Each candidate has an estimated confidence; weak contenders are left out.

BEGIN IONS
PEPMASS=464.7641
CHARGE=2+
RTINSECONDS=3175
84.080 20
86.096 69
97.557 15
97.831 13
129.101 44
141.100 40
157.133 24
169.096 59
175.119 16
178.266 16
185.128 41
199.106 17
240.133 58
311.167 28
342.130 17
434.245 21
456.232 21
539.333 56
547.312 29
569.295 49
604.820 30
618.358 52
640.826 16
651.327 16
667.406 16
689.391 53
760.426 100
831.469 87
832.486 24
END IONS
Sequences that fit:
1) PAAAALASTR (99%)
Mods: none
Precursor error: -0.1 ppm
Intensity explained: 62%
Cleavages seen: 6 of 9
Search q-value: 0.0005
Precursor neutral mass: 927.514 Da
Assigned peaks: 86.096 Imm-L/I | 141.100 a2 | 157.133 int. AL-CO | 169.096 b2 | 175.119 y1 | 185.128 int. AL | 240.133 b3 | 311.167 b4 | 547.312 y5 | 618.358 y6 | 689.391 y7 | 760.426 y8 | 831.469 y9

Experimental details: Recorded for this sample: organism: Saccharomyces cerevisiae. Protein cleavage by trypsin. The method of fragmentation was HCD.